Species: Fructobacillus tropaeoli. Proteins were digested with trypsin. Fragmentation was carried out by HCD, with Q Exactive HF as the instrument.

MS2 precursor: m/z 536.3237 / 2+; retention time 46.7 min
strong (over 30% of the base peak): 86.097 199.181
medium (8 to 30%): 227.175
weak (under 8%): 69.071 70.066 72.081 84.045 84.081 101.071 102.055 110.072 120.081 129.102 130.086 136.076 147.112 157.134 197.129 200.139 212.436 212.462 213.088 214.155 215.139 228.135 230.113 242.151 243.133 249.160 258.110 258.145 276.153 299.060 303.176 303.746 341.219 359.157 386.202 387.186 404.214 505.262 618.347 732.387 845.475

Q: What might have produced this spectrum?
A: ILINLTQEK
Chance of being right: 0.99

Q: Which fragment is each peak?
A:
m/z 84.045: immonium E-H2O
m/z 84.081: immonium K-NH3
m/z 86.097: immonium L/I
m/z 101.071: immonium Q
m/z 102.055: immonium E
m/z 129.102: y1-H2O
m/z 130.086: y1-NH3
m/z 147.112: y1
m/z 197.129: int LT-H2O
m/z 199.181: a2
m/z 200.139: int IN-CO
m/z 215.139: int LT
m/z 227.175: b2
m/z 228.135: int IN
m/z 230.113: int TQ
m/z 258.110: int QE
m/z 258.145: y2-H2O
m/z 276.153: y2
m/z 341.219: int LIN
m/z 359.157: int TQE
m/z 386.202: y3-H2O
m/z 387.186: y3-NH3
m/z 404.214: y3
m/z 505.262: y4
m/z 618.347: y5
m/z 732.387: y6
m/z 845.475: y7